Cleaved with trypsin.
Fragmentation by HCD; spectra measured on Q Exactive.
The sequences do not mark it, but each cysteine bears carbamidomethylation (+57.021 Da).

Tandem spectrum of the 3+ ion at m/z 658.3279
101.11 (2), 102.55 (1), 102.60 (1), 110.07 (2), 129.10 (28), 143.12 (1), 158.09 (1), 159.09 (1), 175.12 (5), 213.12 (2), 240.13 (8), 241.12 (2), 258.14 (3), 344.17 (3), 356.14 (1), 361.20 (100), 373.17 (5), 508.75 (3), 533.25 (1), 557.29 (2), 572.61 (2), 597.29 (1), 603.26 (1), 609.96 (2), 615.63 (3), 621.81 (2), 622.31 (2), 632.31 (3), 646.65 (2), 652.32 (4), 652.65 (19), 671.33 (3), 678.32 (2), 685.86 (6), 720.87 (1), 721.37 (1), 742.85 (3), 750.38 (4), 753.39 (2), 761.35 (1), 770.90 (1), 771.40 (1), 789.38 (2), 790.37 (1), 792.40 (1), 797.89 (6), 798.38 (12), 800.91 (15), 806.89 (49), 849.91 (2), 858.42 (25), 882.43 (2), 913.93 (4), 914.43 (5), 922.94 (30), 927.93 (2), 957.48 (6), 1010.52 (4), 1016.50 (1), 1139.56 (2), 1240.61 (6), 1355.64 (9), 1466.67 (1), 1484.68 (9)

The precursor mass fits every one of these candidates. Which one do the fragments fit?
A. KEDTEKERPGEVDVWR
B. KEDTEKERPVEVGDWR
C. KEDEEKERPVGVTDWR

B

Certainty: 99%
Interpreted peaks: 175.12 = y1+ | 361.20 = y2+ | 533.25 = y4+ | 632.31 = y5+ | 761.35 = y6+ | 957.48 = y8+ | 557.29 = y9++ | 621.81 = y10++ | 685.86 = y11++ | 750.38 = y12++ | 800.91 = y13++ | 858.42 = y14++ | 572.61 = y14+++ | 922.94 = y15++ | 615.63 = y15+++ | 258.14 = b2+ | 373.17 = b3+ | 603.26 = b5+ | 1016.50 = b8+ | 508.75 = b8++ | 671.33 = b11++ | 720.87 = b12++ | 806.89 = b14++ | 158.09 = y1-NH3+ | 344.17 = y2-NH3+ | 792.40 = y13-NH3++ | 849.91 = y14-NH3++ | 913.93 = y15-H2O++ | 914.43 = y15-NH3++ | 240.13 = b2-H2O+ | 241.12 = b2-NH3+ | 356.14 = b3-NH3+ | 797.89 = b14-H2O++ | 798.38 = b14-NH3++ | 101.11 = a1+ | 652.32 = p-H2O+++ | 652.65 = p-NH3+++ | 597.29 = int PVEVGD | 159.09 = immonium W | 622.31 = y10++ isotope | 721.37 = b12++ isotope